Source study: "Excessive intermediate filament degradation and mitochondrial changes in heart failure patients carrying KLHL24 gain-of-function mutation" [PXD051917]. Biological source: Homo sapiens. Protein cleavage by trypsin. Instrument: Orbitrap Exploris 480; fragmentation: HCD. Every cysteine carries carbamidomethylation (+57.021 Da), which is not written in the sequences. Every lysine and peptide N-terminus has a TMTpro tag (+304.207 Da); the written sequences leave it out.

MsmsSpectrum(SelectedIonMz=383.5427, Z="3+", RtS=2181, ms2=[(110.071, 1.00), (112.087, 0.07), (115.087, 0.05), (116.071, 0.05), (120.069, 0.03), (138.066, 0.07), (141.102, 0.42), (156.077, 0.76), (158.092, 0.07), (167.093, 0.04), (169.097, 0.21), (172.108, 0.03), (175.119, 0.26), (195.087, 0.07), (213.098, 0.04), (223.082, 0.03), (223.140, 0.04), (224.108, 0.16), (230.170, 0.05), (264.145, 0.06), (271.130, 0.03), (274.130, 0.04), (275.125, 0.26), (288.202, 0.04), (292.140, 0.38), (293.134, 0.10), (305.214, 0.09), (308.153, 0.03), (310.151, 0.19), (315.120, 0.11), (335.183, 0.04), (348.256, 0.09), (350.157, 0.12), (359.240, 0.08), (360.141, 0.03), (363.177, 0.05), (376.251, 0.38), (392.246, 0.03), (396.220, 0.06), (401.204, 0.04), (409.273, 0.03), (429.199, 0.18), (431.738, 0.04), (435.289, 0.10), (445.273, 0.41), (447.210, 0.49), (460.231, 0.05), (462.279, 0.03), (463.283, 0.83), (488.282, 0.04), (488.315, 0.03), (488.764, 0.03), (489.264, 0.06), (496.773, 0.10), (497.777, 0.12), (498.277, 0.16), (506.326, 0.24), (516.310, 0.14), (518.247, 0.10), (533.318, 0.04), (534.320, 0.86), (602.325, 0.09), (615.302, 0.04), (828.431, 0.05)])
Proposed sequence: ASAPAPGHH (firm, 99%)
Modified residues: only the fixed ones
Formula: C44[13C]7H78N14[15N]2O14
Theoretical neutral mass: 1147.6059 Da
Cleavages seen: 8 of 8
Protein: ATP synthase F(0) complex subunit j, mitochondrial (ATP5MJ, P56378)
Position in protein: 50-58
Protein's organism: Homo sapiens
Measured neutral mass: 1147.606 Da
Stretches of unproven order: none
Peak assignments:
110.071: immonium H
138.066: y1-H2O
141.102: int. AP-CO
156.077: y1
167.093: int. GH-CO
169.097: int. AP
195.087: int. GH
224.108: y4^2
275.125: y2-H2O
292.140: int. PGH
293.134: y2
305.214: tag ion
308.153: y6^2
348.256: a1
350.157: y3
363.177: int. APGH
376.251: b1
429.199: y4-H2O
435.289: a2
445.273: b2-H2O
447.210: y4
460.231: int. PAPGH
463.283: b2
506.326: a3
516.310: b3-H2O
518.247: y5
534.320: b3
615.302: y6